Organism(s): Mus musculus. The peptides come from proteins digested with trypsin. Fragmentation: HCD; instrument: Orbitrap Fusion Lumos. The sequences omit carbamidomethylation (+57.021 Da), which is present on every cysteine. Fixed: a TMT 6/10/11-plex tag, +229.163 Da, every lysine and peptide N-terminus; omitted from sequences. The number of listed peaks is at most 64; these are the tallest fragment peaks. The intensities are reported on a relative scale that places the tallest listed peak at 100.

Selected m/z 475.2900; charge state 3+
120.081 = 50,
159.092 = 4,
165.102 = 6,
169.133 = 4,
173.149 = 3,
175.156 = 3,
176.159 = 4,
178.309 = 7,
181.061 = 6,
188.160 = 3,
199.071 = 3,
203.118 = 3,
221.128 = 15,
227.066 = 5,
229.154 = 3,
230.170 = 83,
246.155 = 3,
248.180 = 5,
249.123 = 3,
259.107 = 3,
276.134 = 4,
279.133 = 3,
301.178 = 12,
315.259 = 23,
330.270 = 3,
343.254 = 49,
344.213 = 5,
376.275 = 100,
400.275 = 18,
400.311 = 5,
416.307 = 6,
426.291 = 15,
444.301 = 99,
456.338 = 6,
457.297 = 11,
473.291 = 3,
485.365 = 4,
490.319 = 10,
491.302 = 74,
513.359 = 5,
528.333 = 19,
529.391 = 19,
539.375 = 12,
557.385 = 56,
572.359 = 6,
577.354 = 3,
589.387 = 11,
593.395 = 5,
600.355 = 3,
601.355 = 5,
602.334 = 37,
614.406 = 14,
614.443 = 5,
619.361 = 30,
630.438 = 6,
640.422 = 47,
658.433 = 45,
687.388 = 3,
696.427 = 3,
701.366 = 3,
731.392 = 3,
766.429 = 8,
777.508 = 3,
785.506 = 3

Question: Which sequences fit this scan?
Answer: {"ITITFQDK": 0.99}

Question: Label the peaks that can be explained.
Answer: y1 376.28; b2 444.30; whole tag 230.17; y2 491.30; b3 557.39; immonium F 120.08; b1 343.25; b4-H2O 640.42; b4 658.43; y3-NH3 602.33; y3 619.36; a1 315.26; a3 529.39; b2-H2O 426.29; int TF-CO 221.13; y3-H2O^2 301.18; b3-H2O 539.38; y4 766.43; a2 416.31; a4 630.44; y3-H2O 601.36; int FQ 276.13; int TF 249.12; y2-H2O 473.29; y2^2 246.16